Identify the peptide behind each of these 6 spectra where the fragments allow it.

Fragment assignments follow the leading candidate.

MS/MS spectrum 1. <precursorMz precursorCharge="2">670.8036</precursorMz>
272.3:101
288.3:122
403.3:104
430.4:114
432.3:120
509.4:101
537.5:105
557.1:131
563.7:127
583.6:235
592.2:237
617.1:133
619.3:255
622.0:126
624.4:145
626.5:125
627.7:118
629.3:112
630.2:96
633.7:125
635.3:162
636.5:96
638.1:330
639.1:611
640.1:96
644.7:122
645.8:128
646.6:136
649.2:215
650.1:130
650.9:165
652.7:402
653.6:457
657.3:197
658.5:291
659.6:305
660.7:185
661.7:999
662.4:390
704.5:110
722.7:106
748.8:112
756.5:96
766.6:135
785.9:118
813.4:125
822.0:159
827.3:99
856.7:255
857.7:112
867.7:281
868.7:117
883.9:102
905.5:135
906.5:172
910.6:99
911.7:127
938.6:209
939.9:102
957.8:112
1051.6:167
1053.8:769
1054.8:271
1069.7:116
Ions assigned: 272.3 -> y2 | 288.3 -> b2 | 403.3 -> b3 | 619.3 -> y5 | 661.7 -> p-H2O++ | 704.5 -> b6-H2O | 722.7 -> b6 | 766.6 -> y6 | 867.7 -> y7 | 868.7 -> y7 M+1 | 938.6 -> y8 | 1051.6 -> b9-H2O | 1053.8 -> y9 | 1054.8 -> y9 M+1 | 1069.7 -> b9
Possible peptides:
#1 TWDATM(ox)SM(ox)LPR - 0.99
Modified residues: oxidation on M6 and oxidation on M8
Calculated mass: 1339.5901 Da
Precursor neutral mass: 1339.593 Da

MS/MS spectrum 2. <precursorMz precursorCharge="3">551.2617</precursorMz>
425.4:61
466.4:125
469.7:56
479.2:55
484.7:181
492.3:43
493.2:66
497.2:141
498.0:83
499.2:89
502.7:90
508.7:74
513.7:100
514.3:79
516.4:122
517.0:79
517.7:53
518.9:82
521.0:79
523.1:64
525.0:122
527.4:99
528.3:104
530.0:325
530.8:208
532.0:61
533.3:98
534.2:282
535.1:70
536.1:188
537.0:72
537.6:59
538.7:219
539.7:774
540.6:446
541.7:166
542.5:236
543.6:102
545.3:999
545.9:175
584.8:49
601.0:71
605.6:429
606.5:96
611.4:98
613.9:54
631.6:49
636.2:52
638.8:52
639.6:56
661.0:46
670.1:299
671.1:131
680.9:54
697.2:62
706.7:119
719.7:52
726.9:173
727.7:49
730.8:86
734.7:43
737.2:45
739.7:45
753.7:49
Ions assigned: 497.2 -> y8++ | 530.0 -> b5 | 545.3 -> p-H2O+++ | 605.6 -> y10++ | 670.1 -> y11++
Possible peptides:
#1 EALESEHTSENLHR - 0.85
Modified residues: none
Calculated mass: 1650.7598 Da
Precursor neutral mass: 1650.763 Da

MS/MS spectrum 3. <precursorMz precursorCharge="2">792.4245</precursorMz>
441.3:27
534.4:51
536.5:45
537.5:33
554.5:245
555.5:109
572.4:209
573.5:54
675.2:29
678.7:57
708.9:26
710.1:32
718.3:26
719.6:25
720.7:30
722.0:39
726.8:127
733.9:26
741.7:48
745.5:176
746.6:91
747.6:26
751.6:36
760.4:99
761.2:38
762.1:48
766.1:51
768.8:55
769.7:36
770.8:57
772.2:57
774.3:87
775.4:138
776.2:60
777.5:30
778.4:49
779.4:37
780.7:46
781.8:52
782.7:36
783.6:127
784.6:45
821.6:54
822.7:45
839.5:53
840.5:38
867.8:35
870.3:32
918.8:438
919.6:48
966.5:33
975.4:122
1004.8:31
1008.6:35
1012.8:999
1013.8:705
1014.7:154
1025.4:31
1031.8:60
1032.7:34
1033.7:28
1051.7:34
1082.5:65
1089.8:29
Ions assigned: 441.3 -> b4-H2O | 554.5 -> b5-H2O | 572.4 -> b5 | 573.5 -> b5 M+1 | 745.5 -> y7 | 746.6 -> y7 M+1 | 783.6 -> p-H2O++ | 839.5 -> b8 | 1012.8 -> y10 | 1013.8 -> y10 M+1
Possible peptides:
#1 TQQTIPAVPTVGESR - 0.60
Precursor neutral mass: 1582.834 Da

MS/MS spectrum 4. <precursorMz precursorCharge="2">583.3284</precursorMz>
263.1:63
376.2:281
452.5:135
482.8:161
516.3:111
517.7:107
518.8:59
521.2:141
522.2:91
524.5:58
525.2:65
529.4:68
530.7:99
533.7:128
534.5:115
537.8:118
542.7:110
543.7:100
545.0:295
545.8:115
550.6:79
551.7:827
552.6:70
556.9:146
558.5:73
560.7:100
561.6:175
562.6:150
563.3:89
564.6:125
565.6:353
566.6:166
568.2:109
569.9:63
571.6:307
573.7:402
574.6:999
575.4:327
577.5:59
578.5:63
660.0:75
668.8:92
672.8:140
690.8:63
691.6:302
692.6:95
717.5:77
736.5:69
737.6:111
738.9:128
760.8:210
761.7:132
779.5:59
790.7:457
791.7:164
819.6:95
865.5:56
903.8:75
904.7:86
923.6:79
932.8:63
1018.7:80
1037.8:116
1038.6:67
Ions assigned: 263.1 -> b2 | 376.2 -> b3 or y3 | 452.5 -> y8++ | 574.6 -> p-H2O++ | 578.5 -> y5 | 691.6 -> y6 | 692.6 -> y6 M+1 | 790.7 -> y7 | 791.7 -> y7 M+1 | 903.8 -> y8 | 1018.7 -> y9
Possible peptides:
#1 M(ox)DIVLTTTKK - 0.99
Modified residues: oxidation on M1
Calculated mass: 1164.6424 Da
Precursor neutral mass: 1164.642 Da

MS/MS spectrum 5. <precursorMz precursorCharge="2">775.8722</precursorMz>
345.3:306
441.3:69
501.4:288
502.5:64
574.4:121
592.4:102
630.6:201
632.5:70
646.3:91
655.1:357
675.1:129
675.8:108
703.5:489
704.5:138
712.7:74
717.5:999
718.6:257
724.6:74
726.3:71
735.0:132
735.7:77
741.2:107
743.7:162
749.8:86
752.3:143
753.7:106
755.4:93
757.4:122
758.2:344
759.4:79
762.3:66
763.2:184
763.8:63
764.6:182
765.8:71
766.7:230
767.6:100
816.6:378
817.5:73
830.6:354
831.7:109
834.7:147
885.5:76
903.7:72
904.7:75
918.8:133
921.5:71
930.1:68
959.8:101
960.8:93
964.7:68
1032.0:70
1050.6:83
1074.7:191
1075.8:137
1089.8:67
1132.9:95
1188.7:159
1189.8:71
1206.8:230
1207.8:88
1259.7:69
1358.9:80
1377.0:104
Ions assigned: 345.3 -> y3 | 501.4 -> y5 | 502.5 -> y5 M+1 | 574.4 -> b5-H2O | 592.4 -> b5 | 630.6 -> y6 | 655.1 -> y12++ | 703.5 -> b6-H2O | 704.5 -> b6-H2O M+1 | 717.5 -> y7 | 718.6 -> y7 M+1 | 816.6 -> b7-H2O | 817.5 -> b7-H2O M+1 | 830.6 -> y8 | 831.7 -> y8 M+1 | 903.7 -> b8-H2O | 921.5 -> b8 | 959.8 -> y9 | 1050.6 -> b9 | 1074.7 -> y10 | 1075.8 -> y10 M+1 | 1188.7 -> b11-H2O | 1189.8 -> b11-H2O M+1 | 1206.8 -> b11 | 1207.8 -> b11 M+1 | 1259.7 -> b12-H2O
Possible peptides:
#1 ELSM(ox)DEISEGVAVR - 0.99
Modified residues: oxidation on M4
Calculated mass: 1549.7294 Da
Precursor neutral mass: 1549.730 Da

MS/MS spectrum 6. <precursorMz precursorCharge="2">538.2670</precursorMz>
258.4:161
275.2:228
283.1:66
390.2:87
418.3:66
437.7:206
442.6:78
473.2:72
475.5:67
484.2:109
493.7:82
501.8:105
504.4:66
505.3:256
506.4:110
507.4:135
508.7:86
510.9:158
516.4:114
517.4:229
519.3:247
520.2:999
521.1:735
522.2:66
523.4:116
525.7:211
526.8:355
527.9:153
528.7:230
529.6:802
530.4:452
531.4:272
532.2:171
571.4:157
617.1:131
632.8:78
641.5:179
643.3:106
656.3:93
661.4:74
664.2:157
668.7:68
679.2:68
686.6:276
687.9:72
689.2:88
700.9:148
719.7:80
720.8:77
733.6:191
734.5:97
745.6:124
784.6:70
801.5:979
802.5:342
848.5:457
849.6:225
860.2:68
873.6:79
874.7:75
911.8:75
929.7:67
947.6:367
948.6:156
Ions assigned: 258.4 -> y2-NH3 | 275.2 -> y2 | 390.2 -> y3 | 505.3 -> y4 | 506.4 -> y4 M+1 | 529.6 -> p-H2O++ | 571.4 -> b5 | 686.6 -> b6 | 733.6 -> y6 | 734.5 -> y6 M+1 | 784.6 -> b7-NH3 | 801.5 -> b7 | 802.5 -> b7 M+1 | 848.5 -> y7 | 849.6 -> y7 M+1 | 947.6 -> y8 | 948.6 -> y8 M+1
Possible peptides:
#1 KVDIDDDQK - 0.99
Modified residues: none
Calculated mass: 1074.5193 Da
Precursor neutral mass: 1074.519 Da

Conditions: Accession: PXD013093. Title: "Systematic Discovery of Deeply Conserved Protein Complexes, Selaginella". Source species: Selaginella moellendorffii. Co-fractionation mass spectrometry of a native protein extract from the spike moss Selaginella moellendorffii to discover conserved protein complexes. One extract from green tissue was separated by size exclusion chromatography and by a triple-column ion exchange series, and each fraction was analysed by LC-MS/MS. The digestion used trypsin. Note that the instrument was Orbitrap Fusion Lumos. Low-resolution MS/MS; allow 0.5 m/z on fragment masses.